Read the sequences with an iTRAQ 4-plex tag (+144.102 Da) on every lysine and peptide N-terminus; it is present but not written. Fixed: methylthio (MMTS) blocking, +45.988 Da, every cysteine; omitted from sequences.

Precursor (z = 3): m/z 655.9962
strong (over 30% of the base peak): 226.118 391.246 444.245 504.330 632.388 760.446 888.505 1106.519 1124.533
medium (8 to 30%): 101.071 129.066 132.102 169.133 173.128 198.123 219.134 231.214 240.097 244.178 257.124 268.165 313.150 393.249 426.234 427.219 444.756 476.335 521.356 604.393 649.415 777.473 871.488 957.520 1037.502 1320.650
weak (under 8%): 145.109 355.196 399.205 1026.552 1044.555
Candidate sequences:
* VFLQQQCSPVVM(ox)PQR	99%
Modified residues: oxidation on M12
Formula: C82[13C]3H140N23[15N]O23S3
Error: -4.5 ppm
Explained intensity: 60%
Bond coverage: 9 of 14
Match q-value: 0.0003
Precursor neutral mass: 1964.967 Da
Peak labels: b1 = 244.18 | b2 = 391.25 | b3 = 504.33 | b4 = 632.39 | b5 = 760.45 | b6 = 888.51 | b7 = 1037.50 | b8 = 1124.53 | b10 = 1320.65 | b8-H2O = 1106.52 | a3 = 476.34 | a4 = 604.39 | int(PQ-CO) = 198.12 | int(PQ) = 226.12 | int(QQ) = 257.12 | imm Q = 101.07 | intact tag = 145.11

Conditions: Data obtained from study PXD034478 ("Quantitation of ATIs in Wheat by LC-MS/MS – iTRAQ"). The study's record names Triticum aestivum and Triticum turgidum subsp. durum. Sample conditions: material: wholemeal flour (grain); extract: total extractable protein (50% 1-propanol, Tris-HCl, DTT), tryptic peptides; itraq mix: control cultivar (114, 116) and ATI-silenced line (115, 117). The proteins underwent trypsin digestion. Spectra from Q Exactive HF.